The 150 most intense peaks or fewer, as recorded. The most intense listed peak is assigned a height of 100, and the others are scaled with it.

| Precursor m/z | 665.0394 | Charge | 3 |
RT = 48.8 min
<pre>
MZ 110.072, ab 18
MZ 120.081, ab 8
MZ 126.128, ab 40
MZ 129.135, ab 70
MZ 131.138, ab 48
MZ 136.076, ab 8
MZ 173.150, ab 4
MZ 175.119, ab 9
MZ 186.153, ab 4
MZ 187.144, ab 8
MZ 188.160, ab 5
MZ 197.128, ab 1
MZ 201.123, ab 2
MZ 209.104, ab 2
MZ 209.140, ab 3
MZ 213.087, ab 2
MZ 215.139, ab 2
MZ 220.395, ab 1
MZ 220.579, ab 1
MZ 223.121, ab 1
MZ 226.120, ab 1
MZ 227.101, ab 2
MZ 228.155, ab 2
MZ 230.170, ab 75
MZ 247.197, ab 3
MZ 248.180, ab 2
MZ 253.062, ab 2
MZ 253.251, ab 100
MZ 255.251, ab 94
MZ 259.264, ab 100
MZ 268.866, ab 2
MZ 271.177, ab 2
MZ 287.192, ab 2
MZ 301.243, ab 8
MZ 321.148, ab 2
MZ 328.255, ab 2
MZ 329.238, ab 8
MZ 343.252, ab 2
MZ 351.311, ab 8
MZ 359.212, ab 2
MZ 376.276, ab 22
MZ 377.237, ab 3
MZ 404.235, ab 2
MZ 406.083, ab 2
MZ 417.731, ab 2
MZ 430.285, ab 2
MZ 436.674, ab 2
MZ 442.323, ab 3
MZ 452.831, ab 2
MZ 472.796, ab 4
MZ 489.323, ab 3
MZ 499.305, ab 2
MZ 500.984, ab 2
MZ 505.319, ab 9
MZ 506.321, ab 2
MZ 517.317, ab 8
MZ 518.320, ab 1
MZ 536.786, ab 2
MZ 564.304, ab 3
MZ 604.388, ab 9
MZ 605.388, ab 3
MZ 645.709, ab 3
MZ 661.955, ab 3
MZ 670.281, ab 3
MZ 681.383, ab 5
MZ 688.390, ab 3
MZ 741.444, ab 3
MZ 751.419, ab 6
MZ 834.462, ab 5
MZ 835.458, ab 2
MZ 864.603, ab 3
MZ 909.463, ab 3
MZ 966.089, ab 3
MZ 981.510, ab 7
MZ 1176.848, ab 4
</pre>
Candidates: {"(+229.16)-VTSYATEVTAHVEK(+229.16)": 0.99}
Precursor mass error: +1.5 ppm
Bonds covered: 9 of 13
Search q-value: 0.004
From protein: Uncharacterized protein (KIW84_030667, A0A9D4XT07)
Residues: 74-87
Neutral mass: 1992.096 Da
Order taken from the database: Y4-A5, T6-E7, V8-A10
Peak identities:
H immonium: 110.072
tag reporter: 126.128
tag reporter: 129.135
tag reporter: 131.138
Y immonium: 136.076
tag ion: 230.170
a(1): 301.243
b(1): 329.238
y(1): 376.276
b(2): 430.285
a(3): 489.323
b(3)-H2O: 499.305
y(2): 505.319
y(2) M+1: 506.321
b(3): 517.317
b(3) M+1: 518.320
y(3): 604.388
y(3) M+1: 605.388
y(4): 741.444
b(5): 751.419
b(6)-H2O: 834.462
b(6)-H2O M+1: 835.458
b(7): 981.510

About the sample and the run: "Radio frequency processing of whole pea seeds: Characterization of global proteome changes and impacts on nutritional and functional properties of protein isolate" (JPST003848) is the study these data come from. Sample species: Lathyrus oleraceus subsp. oleraceus. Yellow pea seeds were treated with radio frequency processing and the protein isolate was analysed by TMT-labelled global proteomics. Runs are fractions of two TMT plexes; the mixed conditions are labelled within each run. Experimental condition: material: seed protein isolate. Digestion was done with trypsin. Analysis was carried out on Q Exactive.